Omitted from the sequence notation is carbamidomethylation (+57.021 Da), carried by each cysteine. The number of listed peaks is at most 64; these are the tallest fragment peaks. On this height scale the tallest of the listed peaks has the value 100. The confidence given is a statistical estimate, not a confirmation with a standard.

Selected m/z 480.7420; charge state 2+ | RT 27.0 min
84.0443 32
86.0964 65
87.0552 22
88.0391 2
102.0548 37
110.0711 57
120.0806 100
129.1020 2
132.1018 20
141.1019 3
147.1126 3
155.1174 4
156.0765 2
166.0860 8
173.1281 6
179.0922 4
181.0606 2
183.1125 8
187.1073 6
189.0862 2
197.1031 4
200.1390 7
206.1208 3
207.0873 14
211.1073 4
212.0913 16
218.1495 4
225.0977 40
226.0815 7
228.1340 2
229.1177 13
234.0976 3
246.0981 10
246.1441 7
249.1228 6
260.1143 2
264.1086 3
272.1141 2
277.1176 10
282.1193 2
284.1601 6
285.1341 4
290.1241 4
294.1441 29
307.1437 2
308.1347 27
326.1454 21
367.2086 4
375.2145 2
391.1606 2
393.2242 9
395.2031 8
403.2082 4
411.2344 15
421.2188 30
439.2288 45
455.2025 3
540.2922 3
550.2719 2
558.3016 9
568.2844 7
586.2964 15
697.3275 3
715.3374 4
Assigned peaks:
  132.10 y1
  246.14 y2
  225.10 b2
  326.15 b3
  439.23 b4
  586.30 b5
  715.34 b6
  228.13 y2-H2O
  229.12 y2-NH3
  207.09 b2-H2O
  308.13 b3-H2O
  421.22 b4-H2O
  568.28 b5-H2O
  697.33 b6-H2O
  197.10 a2
  411.23 a4
  558.30 a5
  189.09 internal-ST
  249.12 internal-FE-CO
  277.12 internal-FE
  391.16 internal-FEN
  84.04 imm(E-H2O)
  86.10 imm(L/I)
  87.06 imm(N)
  102.05 imm(E)
  110.07 imm(H)
  120.08 imm(F)
Call: HSTIFENL [99%]
Calculated monoisotopic mass: 959.4712 Da; Error: -1.9 ppm; Bond coverage: 6 of 7; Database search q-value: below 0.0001; Source protein: Serotransferrin (TF, P02787); Protein positions: 226-233; Measured neutral mass: 959.469 Da; Peptide ends: one end was not made by the enzyme; Residues whose order the peaks leave open: H1-S2

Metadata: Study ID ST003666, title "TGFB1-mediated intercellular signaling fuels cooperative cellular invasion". Sample source (organism): Homo sapiens. Peptides were produced with trypsin as the protease. Precursors were fragmented using HCD; instrument: Thermo Orbitrap Fusion Lumos Tribrid.